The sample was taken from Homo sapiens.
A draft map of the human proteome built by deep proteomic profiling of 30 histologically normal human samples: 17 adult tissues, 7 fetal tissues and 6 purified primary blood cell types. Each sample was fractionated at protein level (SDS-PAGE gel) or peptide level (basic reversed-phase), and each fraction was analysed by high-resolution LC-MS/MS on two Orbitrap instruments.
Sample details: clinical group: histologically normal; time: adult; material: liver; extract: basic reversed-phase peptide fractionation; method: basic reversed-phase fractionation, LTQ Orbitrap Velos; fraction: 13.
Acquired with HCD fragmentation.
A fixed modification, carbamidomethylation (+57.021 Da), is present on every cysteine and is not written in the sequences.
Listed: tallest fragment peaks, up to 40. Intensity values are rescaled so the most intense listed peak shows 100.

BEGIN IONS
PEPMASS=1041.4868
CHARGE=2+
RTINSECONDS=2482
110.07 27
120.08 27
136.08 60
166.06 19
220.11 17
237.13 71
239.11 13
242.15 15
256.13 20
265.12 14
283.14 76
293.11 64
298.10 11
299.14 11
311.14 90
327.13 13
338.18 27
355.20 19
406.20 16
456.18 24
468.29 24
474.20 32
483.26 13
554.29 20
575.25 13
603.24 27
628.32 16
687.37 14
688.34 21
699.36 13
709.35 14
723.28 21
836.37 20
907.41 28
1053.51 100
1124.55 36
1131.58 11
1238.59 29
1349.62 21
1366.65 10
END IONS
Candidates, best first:
#1 FYYEIQNAPEQACHLAK (prob. 0.99)
Modifications: only the fixed ones | Calculated mass: 2080.9677 Da | Error: -4.1 ppm | Explained intensity: 71% | Bonds covered: 10 of 16 | Observed mass: 2080.959 Da | Order taken from the database: F1-Y2, P9-Q11, H14-K17
Peak annotations: 110.07 immonium H; 120.08 immonium F; 136.08 immonium Y; 242.15 internal-IQ; 265.12 internal-YE-CO; 283.14 a2; 293.11 internal-YE; 298.10 internal-CH; 299.14 internal-YY-CO; 311.14 b2; 327.13 internal-YY; 406.20 internal-YEI; 456.18 internal-YYE; 468.29 y4; 474.20 b3; 575.25 a4; 603.24 b4; 628.32 y5; 699.36 y6; 723.28 internal-PEQACH; 1053.51 y9; 1124.55 y10; 1238.59 y11; 1349.62 y12-NH3; 1366.65 y12